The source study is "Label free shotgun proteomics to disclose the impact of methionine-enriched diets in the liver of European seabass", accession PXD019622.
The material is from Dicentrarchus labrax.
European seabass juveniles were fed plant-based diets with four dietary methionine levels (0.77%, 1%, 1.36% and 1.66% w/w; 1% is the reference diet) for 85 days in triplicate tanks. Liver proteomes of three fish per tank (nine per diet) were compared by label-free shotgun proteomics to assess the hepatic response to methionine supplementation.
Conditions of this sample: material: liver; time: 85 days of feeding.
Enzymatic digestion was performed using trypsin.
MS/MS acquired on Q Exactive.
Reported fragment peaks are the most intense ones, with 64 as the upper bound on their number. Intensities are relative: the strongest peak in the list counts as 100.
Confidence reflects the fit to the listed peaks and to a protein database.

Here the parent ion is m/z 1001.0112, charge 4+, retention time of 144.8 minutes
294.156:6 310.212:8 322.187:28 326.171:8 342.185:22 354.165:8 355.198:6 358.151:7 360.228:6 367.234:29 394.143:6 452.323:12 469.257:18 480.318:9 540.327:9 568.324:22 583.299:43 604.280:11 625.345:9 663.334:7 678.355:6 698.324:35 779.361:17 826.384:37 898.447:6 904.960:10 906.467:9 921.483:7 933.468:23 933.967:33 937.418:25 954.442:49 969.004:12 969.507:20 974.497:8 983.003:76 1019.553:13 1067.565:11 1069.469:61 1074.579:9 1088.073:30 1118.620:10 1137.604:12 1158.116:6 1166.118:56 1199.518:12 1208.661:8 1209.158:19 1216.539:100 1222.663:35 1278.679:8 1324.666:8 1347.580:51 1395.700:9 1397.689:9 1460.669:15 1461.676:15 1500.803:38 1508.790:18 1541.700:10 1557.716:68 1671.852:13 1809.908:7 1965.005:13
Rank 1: LFVAHGGTNGIQEAIYHGVPLVGLPLMFDQQDNFFR
Match confidence: very strong, 99%
Runners-up: none close
Modifications: none
Formula: C185H274N48O50S
Explained intensity: 82%
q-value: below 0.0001
Organism: Dicentrarchus labrax
Neutral mass: 4000.016 Da
Stretches of unproven order: L1-V3, A4-H5, G7-I11, Q12-E13, P20-L21, F35-R36
Annotated peaks: internal-HGV at 294.16, internal-VPL at 310.21, y2+ at 322.19, internal-PLM at 342.19, internal-YHG at 358.15, b3+ at 360.23, internal-GVPL at 367.23, internal-MFD at 394.14, y3+ at 469.26, internal-PLVGL at 480.32, a5+ at 540.33, b5+ at 568.32, y4+ at 583.30, internal-PLMFD at 604.28, b6+ at 625.35, y5+ at 698.32, y12++ at 779.36, y6+ at 826.38, b17++ at 904.96, b18++ at 933.47, b18++ isotope at 933.97, y7-NH3+ at 937.42, y7+ at 954.44, b19-NH3++ at 974.50, b19++ at 983.00, b11+ at 1067.57, y8+ at 1069.47, b21++ at 1088.07, b22++ at 1137.60, b23++ at 1166.12, y9-NH3+ at 1199.52, y9+ at 1216.54, b24++ at 1222.66, b13+ at 1324.67, y10+ at 1347.58, b14+ at 1395.70, y11+ at 1460.67, y11+ isotope at 1461.68, b15+ at 1508.79, y12+ at 1557.72, b16+ at 1671.85, b19+ at 1965.01